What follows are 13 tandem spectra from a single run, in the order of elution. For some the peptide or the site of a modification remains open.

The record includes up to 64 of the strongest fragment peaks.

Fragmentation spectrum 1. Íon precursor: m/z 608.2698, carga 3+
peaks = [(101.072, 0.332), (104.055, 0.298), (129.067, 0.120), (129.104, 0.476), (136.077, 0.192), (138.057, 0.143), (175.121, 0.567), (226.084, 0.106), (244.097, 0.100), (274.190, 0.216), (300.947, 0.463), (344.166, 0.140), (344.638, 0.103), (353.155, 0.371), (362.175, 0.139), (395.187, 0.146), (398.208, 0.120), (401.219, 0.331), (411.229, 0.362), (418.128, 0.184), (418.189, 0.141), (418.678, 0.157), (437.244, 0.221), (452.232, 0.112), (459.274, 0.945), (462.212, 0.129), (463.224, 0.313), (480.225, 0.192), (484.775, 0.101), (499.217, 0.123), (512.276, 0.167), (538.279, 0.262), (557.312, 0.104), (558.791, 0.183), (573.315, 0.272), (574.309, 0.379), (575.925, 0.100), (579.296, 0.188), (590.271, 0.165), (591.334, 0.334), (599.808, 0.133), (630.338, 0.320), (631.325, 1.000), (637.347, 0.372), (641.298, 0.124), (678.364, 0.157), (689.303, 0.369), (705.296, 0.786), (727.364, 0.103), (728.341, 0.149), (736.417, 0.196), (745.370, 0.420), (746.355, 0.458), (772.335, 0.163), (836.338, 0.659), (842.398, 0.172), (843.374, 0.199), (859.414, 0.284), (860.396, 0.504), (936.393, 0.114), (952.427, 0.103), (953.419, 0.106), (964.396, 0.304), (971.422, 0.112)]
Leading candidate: KGEMQDM[Oxidation]QNNGN[Deamidated]GQVR
How sure: 40%
Peak annotations:
175.121	y1 +R
274.190	y2 +V
459.274	y4 +GQ
574.309	y5 +N[Deamidated]
631.325	y6 +G
745.370	y7 +N
859.414	y8 +N
689.303	b6
836.338	b7 +M[Oxidation]
418.678	b7(2+)
964.396	b8 +Q
728.341	y7-NH3
772.335	b7-CH4SO
101.072	imm(Q)
104.055	imm(M)

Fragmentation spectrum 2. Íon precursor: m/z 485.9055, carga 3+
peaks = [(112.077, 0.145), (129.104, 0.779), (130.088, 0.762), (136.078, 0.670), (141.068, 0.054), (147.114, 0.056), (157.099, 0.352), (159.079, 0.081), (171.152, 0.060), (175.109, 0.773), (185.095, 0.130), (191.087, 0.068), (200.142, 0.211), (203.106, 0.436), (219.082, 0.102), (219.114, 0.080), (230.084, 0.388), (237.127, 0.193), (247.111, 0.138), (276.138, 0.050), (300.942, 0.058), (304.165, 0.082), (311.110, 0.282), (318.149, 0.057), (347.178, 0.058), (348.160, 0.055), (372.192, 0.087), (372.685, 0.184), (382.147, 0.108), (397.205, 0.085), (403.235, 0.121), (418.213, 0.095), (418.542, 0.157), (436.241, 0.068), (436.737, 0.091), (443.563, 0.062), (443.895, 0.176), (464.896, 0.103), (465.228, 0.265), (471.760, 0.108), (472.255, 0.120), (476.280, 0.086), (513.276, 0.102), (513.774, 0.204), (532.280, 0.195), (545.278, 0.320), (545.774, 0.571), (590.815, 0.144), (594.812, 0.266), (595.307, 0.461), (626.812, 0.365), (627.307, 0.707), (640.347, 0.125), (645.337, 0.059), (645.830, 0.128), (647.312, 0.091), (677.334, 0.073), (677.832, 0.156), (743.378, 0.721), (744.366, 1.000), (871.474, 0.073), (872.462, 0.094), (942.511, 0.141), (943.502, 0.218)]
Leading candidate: TTYM[Oxidation]AKPN[Deamidated]EVER
How sure: 99%
Error: +16.1 ppm; Bonds covered: 10 of 11
Peak annotations:
304.165	y2 +ER
403.235	y3 +V
532.280	y4 +E
647.312	y5 +N[Deamidated]
744.366	y6 +P
372.685	y6(2+)
872.462	y7 +K
436.737	y7(2+)
943.502	y8 +A
472.255	y8(2+)
545.774	y9(2+) +M[Oxidation]
627.307	y10(2+) +Y
418.542	y10(3+)
677.832	y11(2+) +T
203.106	b2 +TT
513.774	y9-CH4SO(2+)
595.307	y10-CH4SO(2+)
645.830	y11-CH4SO(2+)
185.095	b2-H2O
348.160	b3-H2O
175.109	a2
347.178	int. M[Oxidation]AK
136.078	imm(Y)

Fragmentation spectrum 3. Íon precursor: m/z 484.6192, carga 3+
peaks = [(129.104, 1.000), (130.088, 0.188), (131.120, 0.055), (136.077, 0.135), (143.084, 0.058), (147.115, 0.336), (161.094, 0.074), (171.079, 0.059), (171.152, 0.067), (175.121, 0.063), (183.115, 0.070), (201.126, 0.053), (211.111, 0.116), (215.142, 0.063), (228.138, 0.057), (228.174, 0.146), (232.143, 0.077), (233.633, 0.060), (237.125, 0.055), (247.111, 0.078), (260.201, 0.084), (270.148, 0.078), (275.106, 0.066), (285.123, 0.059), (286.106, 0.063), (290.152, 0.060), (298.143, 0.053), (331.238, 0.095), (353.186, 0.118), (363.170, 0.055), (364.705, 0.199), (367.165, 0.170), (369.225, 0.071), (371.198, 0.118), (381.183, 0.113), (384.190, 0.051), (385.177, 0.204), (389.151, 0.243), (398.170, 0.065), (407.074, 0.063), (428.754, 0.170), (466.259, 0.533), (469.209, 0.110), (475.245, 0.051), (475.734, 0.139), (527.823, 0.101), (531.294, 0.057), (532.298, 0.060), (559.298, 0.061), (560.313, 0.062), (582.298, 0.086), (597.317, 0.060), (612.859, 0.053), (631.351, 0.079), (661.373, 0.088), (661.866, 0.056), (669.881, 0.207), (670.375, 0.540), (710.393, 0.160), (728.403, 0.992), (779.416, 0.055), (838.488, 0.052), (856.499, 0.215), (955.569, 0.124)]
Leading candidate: INST[Dehydrated]VVKPANDAIK
How sure: 65%
Not ruled out: INS[Dehydrated]TVVKPANDAIK, probability 20%
Peak annotations, taking the likeliest candidate:
147.115	y1 +K
260.201	y2 +I
331.238	y3 +A
560.313	y5 +ND
631.351	y6 +A
728.403	y7 +P
364.705	y7(2+)
856.499	y8 +K
428.754	y8(2+)
955.569	y9 +V
527.823	y10(2+) +V
612.859	y12(2+) +ST[Dehydrated]
669.881	y13(2+) +N
228.138	b2 +IN
129.104	y1-H2O
130.088	y1-NH3
710.393	y7-H2O
838.488	y8-H2O
661.373	y13-NH3(2+)
211.111	b2-NH3
298.143	b3-NH3
381.183	b4-NH3
270.148	int. ST[Dehydrated]V
285.123	int. NST[Dehydrated]
384.190	int. NST[Dehydrated]V
398.170	int. PAND
469.209	int. PANDA
582.298	int. PANDAI

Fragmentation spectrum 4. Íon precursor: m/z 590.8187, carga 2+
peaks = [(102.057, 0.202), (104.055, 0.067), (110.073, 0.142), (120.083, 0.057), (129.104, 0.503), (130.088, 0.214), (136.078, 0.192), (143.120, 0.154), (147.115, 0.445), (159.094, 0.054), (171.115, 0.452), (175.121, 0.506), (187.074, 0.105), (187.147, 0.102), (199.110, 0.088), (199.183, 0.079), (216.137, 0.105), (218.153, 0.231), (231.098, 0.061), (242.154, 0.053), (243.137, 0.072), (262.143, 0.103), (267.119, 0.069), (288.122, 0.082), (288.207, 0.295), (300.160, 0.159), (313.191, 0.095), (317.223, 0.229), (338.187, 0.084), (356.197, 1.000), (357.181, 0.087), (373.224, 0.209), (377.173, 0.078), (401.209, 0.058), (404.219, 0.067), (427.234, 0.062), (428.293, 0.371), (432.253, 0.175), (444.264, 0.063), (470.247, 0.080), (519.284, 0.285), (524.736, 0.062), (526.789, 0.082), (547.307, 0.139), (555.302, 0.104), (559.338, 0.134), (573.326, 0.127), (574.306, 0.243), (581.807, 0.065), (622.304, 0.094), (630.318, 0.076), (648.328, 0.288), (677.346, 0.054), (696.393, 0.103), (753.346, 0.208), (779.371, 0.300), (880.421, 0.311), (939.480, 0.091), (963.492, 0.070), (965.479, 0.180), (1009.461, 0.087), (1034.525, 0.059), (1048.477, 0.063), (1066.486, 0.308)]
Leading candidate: AGLDQHMPLAK
How sure: 99%
Error: +13.4 ppm; Bonds covered: 9 of 10; Specificity: one end was not made by the enzyme
Peak annotations:
147.115	y1 +K
218.153	y2 +A
428.293	y4 +PL
559.338	y5 +M
696.393	y6 +H
939.480	y8 +DQ
470.247	y8(2+)
526.789	y9(2+) +L
555.302	y10(2+) +G
242.154	b3 +AGL
357.181	b4 +D
622.304	b6 +QH
753.346	b7 +M
377.173	b7(2+)
963.492	b9 +PL
1034.525	b10 +A
129.104	y1-H2O
130.088	y1-NH3
404.219	y7-NH3(2+)
581.807	p-H2O(2+)
104.055	imm(M)
110.073	imm(H)

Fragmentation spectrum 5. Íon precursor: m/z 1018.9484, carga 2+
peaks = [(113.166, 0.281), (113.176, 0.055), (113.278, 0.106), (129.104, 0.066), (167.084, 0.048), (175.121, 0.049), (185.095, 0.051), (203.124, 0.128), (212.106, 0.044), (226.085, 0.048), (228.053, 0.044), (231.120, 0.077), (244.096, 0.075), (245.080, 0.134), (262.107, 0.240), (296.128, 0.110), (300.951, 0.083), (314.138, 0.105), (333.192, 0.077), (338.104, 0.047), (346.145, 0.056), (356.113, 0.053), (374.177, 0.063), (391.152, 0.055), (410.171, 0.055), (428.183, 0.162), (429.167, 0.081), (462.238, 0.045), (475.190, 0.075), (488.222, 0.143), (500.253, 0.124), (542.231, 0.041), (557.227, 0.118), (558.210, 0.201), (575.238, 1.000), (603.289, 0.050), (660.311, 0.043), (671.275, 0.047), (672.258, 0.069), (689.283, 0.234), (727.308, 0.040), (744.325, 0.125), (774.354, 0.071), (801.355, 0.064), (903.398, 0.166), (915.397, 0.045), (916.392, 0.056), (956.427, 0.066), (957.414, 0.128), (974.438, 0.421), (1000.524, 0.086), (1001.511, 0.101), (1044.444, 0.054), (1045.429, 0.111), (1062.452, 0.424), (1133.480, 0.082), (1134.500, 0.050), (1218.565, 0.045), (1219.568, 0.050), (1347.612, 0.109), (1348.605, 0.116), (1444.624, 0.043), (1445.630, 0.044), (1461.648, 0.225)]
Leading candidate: MVDEKGNEAPFENPSENE selected as M+1
How sure: 99%
Bonds covered: 13 of 17
Peak annotations:
262.107	y2 +NE
391.152	y3 +E
575.238	y5 +PS
689.283	y6 +N
1062.452	y9 +PFE
1133.480	y10 +A
231.120	b2 +MV
346.145	b3 +D
475.190	b4 +E
603.289	b5 +K
660.311	b6 +G
774.354	b7 +N
903.398	b8 +E
974.438	b9 +A
1218.565	b11 +PF
1347.612	b12 +E
1461.648	b13 +N
244.096	y2-H2O
245.080	y2-NH3
557.227	y5-H2O
558.210	y5-NH3
671.275	y6-H2O
672.258	y6-NH3
1044.444	y9-H2O
1045.429	y9-NH3
956.427	b9-H2O
957.414	b9-NH3
1444.624	b13-NH3
203.124	a2
167.084	int. PS-H2O
185.095	int. PS
212.106	int. NP
296.128	int. PSE-H2O
314.138	int. PSE
374.177	int. PFE
428.183	int. ENPS
488.222	int. PFEN
1219.568	b11 M+1
1348.605	b12 M+1
1445.630	b13-NH3 M+1

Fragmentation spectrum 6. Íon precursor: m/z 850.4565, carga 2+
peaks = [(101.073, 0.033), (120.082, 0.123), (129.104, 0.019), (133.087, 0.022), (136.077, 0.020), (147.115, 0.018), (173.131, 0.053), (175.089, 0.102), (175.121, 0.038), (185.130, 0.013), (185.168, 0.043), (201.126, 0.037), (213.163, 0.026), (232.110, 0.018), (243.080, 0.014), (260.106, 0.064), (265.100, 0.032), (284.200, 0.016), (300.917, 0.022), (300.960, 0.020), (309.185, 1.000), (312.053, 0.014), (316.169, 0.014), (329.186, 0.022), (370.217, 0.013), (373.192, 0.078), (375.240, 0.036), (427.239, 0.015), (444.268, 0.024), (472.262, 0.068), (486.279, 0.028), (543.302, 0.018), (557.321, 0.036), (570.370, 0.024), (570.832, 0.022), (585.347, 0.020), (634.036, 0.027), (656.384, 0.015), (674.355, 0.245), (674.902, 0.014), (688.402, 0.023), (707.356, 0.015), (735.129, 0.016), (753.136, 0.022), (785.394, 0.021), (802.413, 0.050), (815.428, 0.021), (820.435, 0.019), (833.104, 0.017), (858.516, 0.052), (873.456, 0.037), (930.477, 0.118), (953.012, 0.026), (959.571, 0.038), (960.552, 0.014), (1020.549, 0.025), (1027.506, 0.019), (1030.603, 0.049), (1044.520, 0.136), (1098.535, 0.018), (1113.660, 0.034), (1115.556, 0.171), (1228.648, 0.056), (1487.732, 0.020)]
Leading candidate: VLGW[Oxidation]LANGAQPSDTVR
How sure: 75%
Peak annotations:
175.121	y1 +R
375.240	y3 +TV
674.355	y6 +PSD
802.413	y7 +Q
873.456	y8 +A
930.477	y9 +G
1044.520	y10 +N
1115.556	y11 +A
1228.648	y12 +L
1487.732	y14 +GW[Oxidation]
213.163	b2 +VL
472.262	b4 +GW[Oxidation]
585.347	b5 +L
656.384	b6 +A
785.394	y7-NH3
1098.535	y11-NH3
707.356	y13-NH3(2+)
185.168	a2
444.268	a4
373.192	int. LGW[Oxidation]
486.279	int. LGW[Oxidation]L
101.073	imm(Q)

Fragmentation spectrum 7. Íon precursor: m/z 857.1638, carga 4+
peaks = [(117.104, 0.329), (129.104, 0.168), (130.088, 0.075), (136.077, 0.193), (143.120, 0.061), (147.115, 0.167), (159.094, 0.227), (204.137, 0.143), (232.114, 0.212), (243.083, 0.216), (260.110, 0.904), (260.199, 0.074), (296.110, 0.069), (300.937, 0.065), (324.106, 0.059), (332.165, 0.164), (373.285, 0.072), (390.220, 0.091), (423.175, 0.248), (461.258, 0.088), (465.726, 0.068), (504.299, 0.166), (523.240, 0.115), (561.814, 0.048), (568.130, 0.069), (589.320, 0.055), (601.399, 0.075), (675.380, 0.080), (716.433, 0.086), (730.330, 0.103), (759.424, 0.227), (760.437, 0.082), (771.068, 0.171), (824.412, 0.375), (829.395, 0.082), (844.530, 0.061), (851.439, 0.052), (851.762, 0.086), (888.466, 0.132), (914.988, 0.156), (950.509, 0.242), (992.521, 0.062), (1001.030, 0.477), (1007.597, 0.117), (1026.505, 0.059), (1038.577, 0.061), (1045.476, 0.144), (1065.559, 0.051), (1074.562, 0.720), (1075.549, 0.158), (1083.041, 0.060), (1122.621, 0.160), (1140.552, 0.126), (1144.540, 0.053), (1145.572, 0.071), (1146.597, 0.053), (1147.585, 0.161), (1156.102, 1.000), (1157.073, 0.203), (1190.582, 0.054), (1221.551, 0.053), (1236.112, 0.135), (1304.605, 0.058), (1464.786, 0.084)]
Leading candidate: TTHTAAM[Oxidation]VTDVGGVDDKSFNQSAWEGLQAWGK selected as M+2
How sure: 70%
Not ruled out: TTHTAAM[Oxidation]VTDVGGVDDKSFN[Deamidated]QSAWEGLQAWGK selected as M+1, probability 15%
Peak annotations, taking the likeliest candidate:
147.115	y1 +K
204.137	y2 +G
390.220	y3 +W
461.258	y4 +A
589.320	y5 +Q
759.424	y7 +GL
888.466	y8 +E
1074.562	y9 +W
1145.572	y10 +A
1140.552	y21(2+)
730.330	b7
829.395	b8 +V
465.726	b9(2+) +T
1045.476	b10 +D
523.240	b10(2+)
1144.540	b11 +V
129.104	y1-H2O
130.088	y1-NH3
159.094	imm(W)

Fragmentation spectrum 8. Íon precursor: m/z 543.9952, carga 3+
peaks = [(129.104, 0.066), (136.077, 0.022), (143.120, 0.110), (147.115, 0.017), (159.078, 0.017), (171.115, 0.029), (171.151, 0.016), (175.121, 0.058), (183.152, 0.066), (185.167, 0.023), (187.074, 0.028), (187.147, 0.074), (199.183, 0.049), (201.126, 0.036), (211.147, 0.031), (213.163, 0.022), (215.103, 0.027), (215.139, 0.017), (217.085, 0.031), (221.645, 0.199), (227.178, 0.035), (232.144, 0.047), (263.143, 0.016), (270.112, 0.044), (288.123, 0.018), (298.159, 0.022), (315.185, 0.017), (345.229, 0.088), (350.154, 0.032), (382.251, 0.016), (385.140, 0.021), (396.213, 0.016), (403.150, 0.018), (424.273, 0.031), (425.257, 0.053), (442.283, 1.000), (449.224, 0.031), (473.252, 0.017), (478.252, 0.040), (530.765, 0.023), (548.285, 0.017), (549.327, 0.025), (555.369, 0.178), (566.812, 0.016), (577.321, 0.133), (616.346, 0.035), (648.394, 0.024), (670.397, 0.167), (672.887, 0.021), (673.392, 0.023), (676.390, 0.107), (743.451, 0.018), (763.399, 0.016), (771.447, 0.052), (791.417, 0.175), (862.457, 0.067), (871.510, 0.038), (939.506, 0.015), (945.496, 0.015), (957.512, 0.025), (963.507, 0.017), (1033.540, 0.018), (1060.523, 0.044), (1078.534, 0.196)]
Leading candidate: GIIIVVNKWDTLEK selected as M+2
How sure: 85%
Bonds covered: 6 of 13
Peak annotations:
147.115	y1 +K
1033.540	y8
566.812	y9(2+) +V
616.346	y10(2+) +V
672.887	y11(2+) +I
171.115	b2 +GI
129.104	y1-H2O
143.120	a2
673.392	y11(2+) M+1

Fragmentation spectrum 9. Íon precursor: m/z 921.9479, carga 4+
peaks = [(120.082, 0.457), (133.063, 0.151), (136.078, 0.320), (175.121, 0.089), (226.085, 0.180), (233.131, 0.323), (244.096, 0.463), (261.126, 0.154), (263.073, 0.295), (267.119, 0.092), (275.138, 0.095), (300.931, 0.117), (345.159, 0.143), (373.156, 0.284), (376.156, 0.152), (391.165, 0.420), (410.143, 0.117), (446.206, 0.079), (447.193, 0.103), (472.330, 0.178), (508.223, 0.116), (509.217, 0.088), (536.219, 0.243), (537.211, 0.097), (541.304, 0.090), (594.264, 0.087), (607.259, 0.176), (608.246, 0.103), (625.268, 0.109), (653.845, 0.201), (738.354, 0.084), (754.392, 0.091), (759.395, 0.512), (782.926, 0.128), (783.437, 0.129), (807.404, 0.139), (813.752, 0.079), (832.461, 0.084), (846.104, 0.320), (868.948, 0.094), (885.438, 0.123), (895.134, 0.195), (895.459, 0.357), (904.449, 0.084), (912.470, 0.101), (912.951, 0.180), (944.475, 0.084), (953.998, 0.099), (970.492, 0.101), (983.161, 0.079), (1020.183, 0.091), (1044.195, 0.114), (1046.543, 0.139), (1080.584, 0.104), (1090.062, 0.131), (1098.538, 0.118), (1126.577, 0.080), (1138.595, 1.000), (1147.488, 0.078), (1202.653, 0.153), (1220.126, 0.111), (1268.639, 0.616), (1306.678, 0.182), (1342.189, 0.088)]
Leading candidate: ENFYALDM[Oxidation]FPYPSGQGLHVGHPEGYTATDILAR selected as M+2
How sure: 99%
Bonds covered: 16 of 32
Peak annotations:
175.121	y1 +R
472.330	y4 +ILA
1080.584	y10
1306.678	y12 +PE
653.845	y12(2+)
868.948	y16(2+)
953.998	y18(2+) +GL
1046.543	y20(2+) +GQ
1090.062	y21(2+) +S
1138.595	y22(2+) +P
759.395	y22(3+)
1220.126	y23(2+) +Y
813.752	y23(3+)
1268.639	y24(2+) +P
846.104	y24(3+)
1342.189	y25(2+) +F
895.134	y25(3+)
1020.183	y28(3+) +LDM[Oxidation]
244.096	b2 +EN
391.165	b3 +F
625.268	b5 +YA
738.354	b6 +L
1147.488	b9 +DM[Oxidation]F
226.085	b2-H2O
373.156	b3-H2O
536.219	b4-H2O
537.211	b4-NH3
607.259	b5-H2O
608.246	b5-NH3
233.131	int. PY-CO
261.126	int. PY
263.073	int. DM[Oxidation]
376.156	int. LDM[Oxidation]
410.143	int. DM[Oxidation]F
447.193	int. ALDM[Oxidation]
120.082	imm(F)
136.078	imm(Y)

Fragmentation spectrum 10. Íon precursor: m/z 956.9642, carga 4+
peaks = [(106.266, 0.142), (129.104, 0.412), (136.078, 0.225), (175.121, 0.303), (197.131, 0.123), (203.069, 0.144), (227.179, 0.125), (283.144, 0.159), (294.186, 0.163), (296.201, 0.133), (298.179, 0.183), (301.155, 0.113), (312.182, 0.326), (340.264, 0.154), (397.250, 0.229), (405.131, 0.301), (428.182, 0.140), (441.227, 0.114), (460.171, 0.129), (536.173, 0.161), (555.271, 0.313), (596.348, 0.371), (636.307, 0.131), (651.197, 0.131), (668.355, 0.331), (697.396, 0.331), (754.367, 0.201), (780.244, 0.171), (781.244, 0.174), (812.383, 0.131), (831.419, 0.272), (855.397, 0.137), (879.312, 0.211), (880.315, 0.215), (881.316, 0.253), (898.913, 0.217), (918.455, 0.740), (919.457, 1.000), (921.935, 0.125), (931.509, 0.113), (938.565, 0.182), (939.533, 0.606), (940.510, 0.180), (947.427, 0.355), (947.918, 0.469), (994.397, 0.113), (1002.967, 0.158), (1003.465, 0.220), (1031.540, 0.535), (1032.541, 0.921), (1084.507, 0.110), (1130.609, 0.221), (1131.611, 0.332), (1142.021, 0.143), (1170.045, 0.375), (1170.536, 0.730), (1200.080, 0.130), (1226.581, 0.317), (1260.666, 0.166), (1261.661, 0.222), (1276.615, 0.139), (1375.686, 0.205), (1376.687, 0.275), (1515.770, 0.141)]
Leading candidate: DGKPVVTPSQDM[Oxidation]VLGNYYLTMEEEGREGEGMVFK selected as M+3
How sure: 85%
Not ruled out: DGKPVVTPSQDM[Oxidation]VLGN[Deamidated]YYLTMEEEGREGEGMVFK selected as M+2, probability 5%
Bonds covered: 10 of 33
Peak annotations, taking the likeliest candidate:
294.186	y2 +FK
197.131	y3(2+) +V
1002.967	y17(2+)
1084.507	y18(2+) +Y
1170.045	y20(2+) +GN
1226.581	y21(2+) +L
301.155	b3 +DGK
596.348	b6 +PVV
697.396	b7 +T
636.307	b12(2+)
129.104	y1-H2O
283.144	b3-H2O
136.078	imm(Y)
1003.465	y17(2+) M+1
1170.536	y20(2+) M+1

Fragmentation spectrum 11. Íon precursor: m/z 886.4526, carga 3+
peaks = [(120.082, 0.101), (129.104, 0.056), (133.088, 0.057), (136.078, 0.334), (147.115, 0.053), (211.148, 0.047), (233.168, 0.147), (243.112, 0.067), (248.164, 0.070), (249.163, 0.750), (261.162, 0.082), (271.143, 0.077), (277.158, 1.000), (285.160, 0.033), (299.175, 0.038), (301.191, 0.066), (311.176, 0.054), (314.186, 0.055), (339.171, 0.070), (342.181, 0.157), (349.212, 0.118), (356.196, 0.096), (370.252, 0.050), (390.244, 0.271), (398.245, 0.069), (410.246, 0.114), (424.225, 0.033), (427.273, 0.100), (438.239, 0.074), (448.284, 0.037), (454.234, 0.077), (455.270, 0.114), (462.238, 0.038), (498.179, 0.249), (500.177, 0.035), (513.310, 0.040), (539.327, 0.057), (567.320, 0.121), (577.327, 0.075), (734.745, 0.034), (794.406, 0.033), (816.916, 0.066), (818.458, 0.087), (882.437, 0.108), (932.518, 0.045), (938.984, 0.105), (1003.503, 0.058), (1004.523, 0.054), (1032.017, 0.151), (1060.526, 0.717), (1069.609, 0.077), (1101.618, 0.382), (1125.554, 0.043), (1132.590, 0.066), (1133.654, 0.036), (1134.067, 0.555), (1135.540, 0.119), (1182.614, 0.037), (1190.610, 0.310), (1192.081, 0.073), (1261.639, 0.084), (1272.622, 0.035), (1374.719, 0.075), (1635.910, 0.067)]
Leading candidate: LYLFGGELMNERPETITDEVTTK selected as M+1
How sure: 99%
Bonds covered: 13 of 22
Peak annotations:
147.115	y1 +K
248.164	y2 +T
349.212	y3 +T
448.284	y4 +V
577.327	y5 +E
816.916	y14(2+)
882.437	y15(2+) +M
938.984	y16(2+) +L
1003.503	y17(2+) +E
1032.017	y18(2+) +G
1060.526	y19(2+) +G
1134.067	y20(2+) +F
1190.610	y21(2+) +L
277.158	b2 +LY
390.244	b3 +L
129.104	y1-H2O
1125.554	y20-NH3(2+)
249.163	a2
233.168	int. LF-CO
261.162	int. LF
424.225	int. YLF
120.082	imm(F)
136.078	imm(Y)

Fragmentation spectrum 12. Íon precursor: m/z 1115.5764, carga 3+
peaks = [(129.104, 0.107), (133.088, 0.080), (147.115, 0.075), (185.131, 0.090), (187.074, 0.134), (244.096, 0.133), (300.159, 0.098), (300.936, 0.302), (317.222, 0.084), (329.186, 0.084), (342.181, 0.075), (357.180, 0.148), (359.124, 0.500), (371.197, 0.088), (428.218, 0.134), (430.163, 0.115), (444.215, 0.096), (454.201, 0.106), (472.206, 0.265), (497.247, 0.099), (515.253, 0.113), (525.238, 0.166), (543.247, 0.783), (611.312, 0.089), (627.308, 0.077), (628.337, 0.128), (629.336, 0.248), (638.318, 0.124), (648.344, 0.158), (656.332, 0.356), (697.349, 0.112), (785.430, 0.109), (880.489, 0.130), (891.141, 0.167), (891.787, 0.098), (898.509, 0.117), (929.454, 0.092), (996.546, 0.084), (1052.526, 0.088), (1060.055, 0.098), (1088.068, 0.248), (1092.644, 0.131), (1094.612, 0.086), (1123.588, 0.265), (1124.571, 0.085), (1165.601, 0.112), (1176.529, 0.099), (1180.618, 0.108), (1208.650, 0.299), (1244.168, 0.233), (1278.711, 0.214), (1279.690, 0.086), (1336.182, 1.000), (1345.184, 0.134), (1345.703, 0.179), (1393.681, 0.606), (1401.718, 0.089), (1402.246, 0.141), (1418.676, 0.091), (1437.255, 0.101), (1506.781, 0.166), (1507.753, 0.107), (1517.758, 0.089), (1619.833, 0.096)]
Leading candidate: DAGDIALW[Oxidation]AGIAGGAEQIIIPEKEFDMAEVAK
How sure: 40%
Peak annotations:
147.115	y1 +K
317.222	y3 +VA
648.344	y6 +MAE
1393.681	y12
697.349	y12(2+)
1506.781	y13 +I
1619.833	y14 +I
1088.068	y20(2+)
1123.588	y21(2+) +A
1208.650	y23(2+) +GI
1244.168	y24(2+) +A
1345.184	y25(2+) +W[Oxidation]
1437.255	y27(2+) +AL
187.074	b2 +DA
244.096	b3 +G
359.124	b4 +D
472.206	b5 +I
543.247	b6 +A
656.332	b7 +L
929.454	b9 +W[Oxidation]A
129.104	y1-H2O
1336.182	y25-H2O(2+)
454.201	b5-H2O
525.238	b6-H2O
638.318	b7-H2O
444.215	a5
515.253	a6
628.337	a7
185.131	int. IA
300.159	int. DIA
357.180	int. AGDI
371.197	int. EQI

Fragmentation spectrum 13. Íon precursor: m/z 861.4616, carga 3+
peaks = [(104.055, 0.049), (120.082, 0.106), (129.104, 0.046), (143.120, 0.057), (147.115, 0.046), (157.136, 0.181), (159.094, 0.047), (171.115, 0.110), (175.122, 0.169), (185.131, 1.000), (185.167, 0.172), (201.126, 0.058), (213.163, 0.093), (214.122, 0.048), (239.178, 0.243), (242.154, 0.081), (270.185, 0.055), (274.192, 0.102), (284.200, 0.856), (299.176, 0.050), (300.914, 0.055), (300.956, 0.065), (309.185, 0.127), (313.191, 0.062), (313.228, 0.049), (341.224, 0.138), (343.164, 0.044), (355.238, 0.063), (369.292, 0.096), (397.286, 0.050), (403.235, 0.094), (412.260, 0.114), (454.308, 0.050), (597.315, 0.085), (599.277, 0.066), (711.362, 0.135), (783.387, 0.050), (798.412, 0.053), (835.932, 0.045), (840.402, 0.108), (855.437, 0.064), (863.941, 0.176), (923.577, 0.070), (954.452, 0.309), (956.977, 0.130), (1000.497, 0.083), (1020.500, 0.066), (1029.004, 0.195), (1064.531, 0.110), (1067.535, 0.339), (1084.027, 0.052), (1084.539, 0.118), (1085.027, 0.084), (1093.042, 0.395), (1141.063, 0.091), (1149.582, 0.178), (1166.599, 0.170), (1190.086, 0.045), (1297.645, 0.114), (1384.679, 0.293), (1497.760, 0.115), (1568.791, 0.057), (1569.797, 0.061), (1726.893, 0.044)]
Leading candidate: IAVLGAGSWGTALSMVLNENGHEVR selected as M+1
How sure: 99%
Bonds covered: 21 of 24
Peak annotations:
175.122	y1 +R
274.192	y2 +V
403.235	y3 +E
597.315	y5 +GH
711.362	y6 +N
840.402	y7 +E
954.452	y8 +N
1067.535	y9 +L
1166.599	y10 +V
1297.645	y11 +M
1384.679	y12 +S
1497.760	y13 +L
1568.791	y14 +A
1726.893	y16 +GT
863.941	y16(2+)
956.977	y17(2+) +W
1000.497	y18(2+) +S
1029.004	y19(2+) +G
1064.531	y20(2+) +A
1093.042	y21(2+) +G
1149.582	y22(2+) +L
185.131	b2 +IA
284.200	b3 +V
397.286	b4 +L
454.308	b5 +G
1020.500	y19-NH3(2+)
1084.027	y21-H2O(2+)
1084.539	y21-NH3(2+)
1141.063	y22-NH3(2+)
157.136	a2
369.292	a4
855.437	p-NH3(3+)
143.120	int. AV-CO
171.115	int. AV
185.167	int. VL-CO
201.126	int. LS
213.163	int. VL
242.154	int. LGA
270.185	int. VLG
299.176	int. LGAG
341.224	int. AVLG
104.055	imm(M)
159.094	imm(W)
1569.797	y14 M+1

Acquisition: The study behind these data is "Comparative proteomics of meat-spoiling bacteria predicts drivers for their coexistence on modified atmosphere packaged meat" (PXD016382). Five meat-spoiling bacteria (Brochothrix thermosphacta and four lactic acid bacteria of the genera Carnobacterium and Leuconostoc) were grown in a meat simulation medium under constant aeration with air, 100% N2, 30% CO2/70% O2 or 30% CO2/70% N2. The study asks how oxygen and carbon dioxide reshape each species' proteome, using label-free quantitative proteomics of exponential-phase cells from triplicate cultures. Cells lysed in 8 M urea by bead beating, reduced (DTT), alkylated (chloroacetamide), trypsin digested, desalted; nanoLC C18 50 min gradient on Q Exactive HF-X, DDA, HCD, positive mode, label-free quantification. Experimental condition: material: bacterial cells; medium: meat simulation medium; time: exponential growth phase. Enzyme used for proteolysis: trypsin. Fragmentation: HCD; instrument: Q Exactive HF-X.